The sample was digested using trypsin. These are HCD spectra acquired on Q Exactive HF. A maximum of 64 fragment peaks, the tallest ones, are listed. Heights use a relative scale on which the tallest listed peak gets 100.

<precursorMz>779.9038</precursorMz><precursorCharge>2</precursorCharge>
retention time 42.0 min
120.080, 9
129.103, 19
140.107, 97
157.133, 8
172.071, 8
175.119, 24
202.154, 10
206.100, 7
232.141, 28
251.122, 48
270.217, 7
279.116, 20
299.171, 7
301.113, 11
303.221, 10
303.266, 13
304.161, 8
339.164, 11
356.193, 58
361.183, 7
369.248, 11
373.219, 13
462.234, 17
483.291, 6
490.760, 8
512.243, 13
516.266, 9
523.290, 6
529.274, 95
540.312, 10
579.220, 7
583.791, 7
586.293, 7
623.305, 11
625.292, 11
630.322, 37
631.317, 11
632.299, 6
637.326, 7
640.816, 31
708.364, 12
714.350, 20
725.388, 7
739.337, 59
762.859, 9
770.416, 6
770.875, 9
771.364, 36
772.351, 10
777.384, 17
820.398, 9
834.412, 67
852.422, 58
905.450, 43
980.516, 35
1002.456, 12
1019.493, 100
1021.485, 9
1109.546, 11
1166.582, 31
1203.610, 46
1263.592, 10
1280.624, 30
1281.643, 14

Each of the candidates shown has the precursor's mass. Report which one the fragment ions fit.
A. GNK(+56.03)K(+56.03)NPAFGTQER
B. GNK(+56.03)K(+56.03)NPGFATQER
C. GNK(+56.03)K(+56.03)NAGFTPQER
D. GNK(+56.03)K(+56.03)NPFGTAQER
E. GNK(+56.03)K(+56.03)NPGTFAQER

Answer C: GNK(+56.03)K(+56.03)NAGFTPQER.

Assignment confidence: 0.90
Fragment ions:
ion	m/z
Imm-F	120.08
b2+	172.07
y1+	175.12
int NK(+56.03)	299.17
y2+	304.16
b3-NH3+	339.16
b3+	356.19
int K(+56.03)K(+56.03)	369.25
int NK(+56.03)K(+56.03)	483.29
y4-NH3+	512.24
b4-NH3+	523.29
y4+	529.27
b4+	540.31
y5+	630.32
b5-NH3+	637.33
b6-NH3+	708.36
b6+	725.39
y6+	777.38
y7+	834.41
y8+	905.45
y9-NH3+	1002.46
y9+	1019.49
y10+	1203.61